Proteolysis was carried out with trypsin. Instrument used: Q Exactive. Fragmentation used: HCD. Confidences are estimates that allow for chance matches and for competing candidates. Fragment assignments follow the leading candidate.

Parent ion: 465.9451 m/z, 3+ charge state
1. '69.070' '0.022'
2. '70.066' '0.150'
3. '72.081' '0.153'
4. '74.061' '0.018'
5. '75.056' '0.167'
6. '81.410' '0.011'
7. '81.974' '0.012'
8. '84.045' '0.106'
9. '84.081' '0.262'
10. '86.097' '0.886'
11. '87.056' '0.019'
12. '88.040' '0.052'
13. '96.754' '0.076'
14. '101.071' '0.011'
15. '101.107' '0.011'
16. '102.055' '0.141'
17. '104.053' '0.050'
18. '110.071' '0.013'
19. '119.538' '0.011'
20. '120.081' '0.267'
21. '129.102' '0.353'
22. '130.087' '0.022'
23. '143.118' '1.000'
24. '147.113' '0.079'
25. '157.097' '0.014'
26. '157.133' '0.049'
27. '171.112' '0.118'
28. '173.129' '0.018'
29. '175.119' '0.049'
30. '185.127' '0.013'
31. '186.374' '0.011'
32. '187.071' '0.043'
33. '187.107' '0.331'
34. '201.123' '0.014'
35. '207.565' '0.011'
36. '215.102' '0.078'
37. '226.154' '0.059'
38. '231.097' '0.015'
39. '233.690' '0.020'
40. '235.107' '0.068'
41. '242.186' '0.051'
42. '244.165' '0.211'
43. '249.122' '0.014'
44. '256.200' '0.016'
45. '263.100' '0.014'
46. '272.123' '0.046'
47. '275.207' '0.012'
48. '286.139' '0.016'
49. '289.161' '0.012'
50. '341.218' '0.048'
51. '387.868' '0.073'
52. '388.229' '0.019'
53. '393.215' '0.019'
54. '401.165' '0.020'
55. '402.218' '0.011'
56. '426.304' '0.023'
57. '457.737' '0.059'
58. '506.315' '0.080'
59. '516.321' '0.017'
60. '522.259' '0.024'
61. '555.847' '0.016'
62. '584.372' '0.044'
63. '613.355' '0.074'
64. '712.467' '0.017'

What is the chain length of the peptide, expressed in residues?
Residues: 13.

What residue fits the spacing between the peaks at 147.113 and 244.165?
Peak-to-peak difference 97.052; matches proline (P), residue mass 97.053.

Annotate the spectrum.
y1 (147.11), y1++ (74.06), y2 (244.17), y5 (584.37), y6 (712.47), y9++ (506.32), y10++ (555.85), y11++ (613.36), b2 (171.11), b3 (286.14), y1-H2O (129.10), y1-NH3 (130.09), y2-H2O (226.15), a2 (143.12), internal VG (157.10), internal GE (187.07), internal DV-CO (187.11), internal DV (215.10), internal LK (242.19), internal DVG (272.12), internal LNL (341.22), internal DVGE (401.17), immonium P (70.07), immonium V (72.08), immonium E-H2O (84.05), immonium K-NH3 (84.08), immonium L/I (86.10), immonium N (87.06), immonium D (88.04), immonium K (101.11), immonium E (102.06)

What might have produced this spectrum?
GIDVGELKLNLPK, probability 0.99

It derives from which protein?
dihydrolipoyl dehydrogenase (TRIADDRAFT_63944, B3RY02, Trichoplax adhaerens), residues 106 to 118.